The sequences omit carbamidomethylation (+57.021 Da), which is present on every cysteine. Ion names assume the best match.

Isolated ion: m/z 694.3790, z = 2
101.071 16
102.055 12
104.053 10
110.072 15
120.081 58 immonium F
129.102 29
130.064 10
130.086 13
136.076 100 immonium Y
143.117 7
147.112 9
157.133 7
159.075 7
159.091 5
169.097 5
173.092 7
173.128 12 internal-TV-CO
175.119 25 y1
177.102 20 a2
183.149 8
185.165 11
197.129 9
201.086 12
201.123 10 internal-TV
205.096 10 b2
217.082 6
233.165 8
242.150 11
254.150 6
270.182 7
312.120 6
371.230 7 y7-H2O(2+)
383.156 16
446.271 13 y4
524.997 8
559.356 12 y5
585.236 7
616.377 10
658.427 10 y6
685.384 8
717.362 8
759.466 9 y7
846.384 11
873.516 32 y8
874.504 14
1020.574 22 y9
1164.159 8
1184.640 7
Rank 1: GFYFNTVLSLAR
Assignment confidence: secure
Modifications: none; Theoretical neutral mass: 1386.7296 Da; Precursor neutral mass: 1386.743 Da; Order not shown by the fragments: G1-F2, S9-A11

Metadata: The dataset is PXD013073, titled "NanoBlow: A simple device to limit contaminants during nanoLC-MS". Species: Mus musculus. Sample details: material: brain tryptic digest; dose: 100 ng peptide injected. Enzyme: trypsin. Mass spectrometer: Q Exactive. Fragmentation method: HCD.